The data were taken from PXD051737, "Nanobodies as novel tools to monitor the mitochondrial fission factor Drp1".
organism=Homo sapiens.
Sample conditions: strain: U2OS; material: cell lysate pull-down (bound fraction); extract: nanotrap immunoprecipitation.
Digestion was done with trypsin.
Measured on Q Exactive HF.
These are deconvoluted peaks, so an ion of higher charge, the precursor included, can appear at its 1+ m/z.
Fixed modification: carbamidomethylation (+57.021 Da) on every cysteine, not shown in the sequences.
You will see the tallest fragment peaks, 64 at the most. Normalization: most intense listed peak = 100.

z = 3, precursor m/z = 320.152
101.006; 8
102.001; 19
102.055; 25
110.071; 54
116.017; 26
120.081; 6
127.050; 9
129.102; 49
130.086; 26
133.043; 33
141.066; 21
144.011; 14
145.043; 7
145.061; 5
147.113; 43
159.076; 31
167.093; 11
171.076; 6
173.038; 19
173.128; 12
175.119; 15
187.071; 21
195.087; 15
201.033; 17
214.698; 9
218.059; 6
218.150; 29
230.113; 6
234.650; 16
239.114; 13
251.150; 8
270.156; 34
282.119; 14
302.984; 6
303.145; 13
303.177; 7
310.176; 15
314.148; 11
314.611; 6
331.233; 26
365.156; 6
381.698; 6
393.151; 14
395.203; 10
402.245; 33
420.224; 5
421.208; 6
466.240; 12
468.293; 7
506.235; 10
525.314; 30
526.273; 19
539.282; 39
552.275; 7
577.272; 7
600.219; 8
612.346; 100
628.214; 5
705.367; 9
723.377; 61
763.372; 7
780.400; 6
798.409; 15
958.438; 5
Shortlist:
* CGESGHLAK - 0.99
Monoisotopic mass: 957.4338 Da | Intensity explained: 60% | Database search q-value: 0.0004 | Source protein: CCHC-type zinc finger nucleic acid binding protein (CNBP, P62633) | Species: Homo sapiens | Order not fixed by the main ion series: none
Identified fragments: y6 = 612.346, y7-H2O = 723.377, imm. H = 110.071, y1-H2O = 129.102, y1 = 147.113, a1 = 133.043, internal GE-CO = 159.076, y5 = 525.314, y2 = 218.150, y1-NH3 = 130.086, y3 = 331.233, imm. E = 102.055, internal GE = 187.071, y4++ = 234.650, internal GH = 195.087, y8 = 798.409, internal SGH = 282.119, precursor-H2O+++ = 314.148, internal GH-CO = 167.093, internal SGHL = 395.203, internal SG-H2O = 127.050, a6 = 600.219, internal HL = 251.150, y4 = 468.293, b2 = 218.059, y8-H2O = 780.400, b6++ = 314.611, b6 = 628.214, internal SG = 145.061, precursor = 958.438